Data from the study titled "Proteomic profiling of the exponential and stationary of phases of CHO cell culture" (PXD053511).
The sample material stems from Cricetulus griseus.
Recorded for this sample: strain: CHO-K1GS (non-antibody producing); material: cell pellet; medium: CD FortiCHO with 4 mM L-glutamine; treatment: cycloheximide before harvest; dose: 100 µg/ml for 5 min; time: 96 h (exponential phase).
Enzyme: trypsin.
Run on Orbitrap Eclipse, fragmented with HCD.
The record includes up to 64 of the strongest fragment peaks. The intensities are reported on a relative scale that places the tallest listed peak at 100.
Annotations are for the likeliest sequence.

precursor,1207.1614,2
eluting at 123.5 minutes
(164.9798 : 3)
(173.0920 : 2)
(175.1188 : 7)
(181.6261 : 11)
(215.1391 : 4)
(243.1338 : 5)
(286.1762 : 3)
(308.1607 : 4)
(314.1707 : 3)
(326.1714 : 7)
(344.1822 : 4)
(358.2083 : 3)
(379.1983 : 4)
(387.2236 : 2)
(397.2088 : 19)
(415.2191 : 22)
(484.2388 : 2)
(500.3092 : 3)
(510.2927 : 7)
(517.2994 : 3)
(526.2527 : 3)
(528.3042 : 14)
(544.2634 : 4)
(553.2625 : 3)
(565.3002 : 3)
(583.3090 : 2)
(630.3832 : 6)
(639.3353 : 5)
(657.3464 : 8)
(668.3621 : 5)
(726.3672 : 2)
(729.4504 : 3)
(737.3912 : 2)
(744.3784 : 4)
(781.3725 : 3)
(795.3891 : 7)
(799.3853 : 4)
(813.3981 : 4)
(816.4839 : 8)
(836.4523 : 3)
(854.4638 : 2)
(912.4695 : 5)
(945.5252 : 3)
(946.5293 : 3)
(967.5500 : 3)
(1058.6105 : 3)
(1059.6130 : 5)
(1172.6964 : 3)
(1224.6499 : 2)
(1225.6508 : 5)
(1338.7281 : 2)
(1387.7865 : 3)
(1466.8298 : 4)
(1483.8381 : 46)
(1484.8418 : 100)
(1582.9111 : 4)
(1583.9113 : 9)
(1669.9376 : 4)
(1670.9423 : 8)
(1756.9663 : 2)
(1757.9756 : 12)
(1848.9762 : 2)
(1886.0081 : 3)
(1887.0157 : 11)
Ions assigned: 517.2994 y4 | 630.3832 y5 +L | 729.4504 y6 +V | 816.4839 y7 +S | 945.5252 y8 +E | 1058.6105 y9 +L | 1483.8381 y13 | 1582.9111 y14 +V | 1669.9376 y15 +S | 1756.9663 y16 +S | 1886.0081 y17 +E | 243.1338 b2 +EI | 344.1822 b3 +T | 415.2191 b4 +A | 528.3042 b5 +I | 657.3464 b6 +E | 744.3784 b7 +S | 326.1714 b3-H2O | 397.2088 b4-H2O | 510.2927 b5-H2O | 639.3353 b6-H2O | 726.3672 b7-H2O | 813.3981 b8-H2O | 912.4695 b9-H2O | 215.1391 a2 | 387.2236 a4 | 500.3092 a5 | 173.0920 int TA | 286.1762 int ITA | 314.1707 int AIE | 668.3621 int PSQLLE | 946.5293 y8 13C
Sequences that fit:
#1 EITAIESSVPSQLLESVLQELK	99%
Calculated mass: 2412.2999 Da
Error: +3.4 ppm
Matched intensity: 48%
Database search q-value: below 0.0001
Protein: Nuclear pore complex protein Nup155 (Nup155, A0A8C2N6I4)
Protein's organism: Cricetulus griseus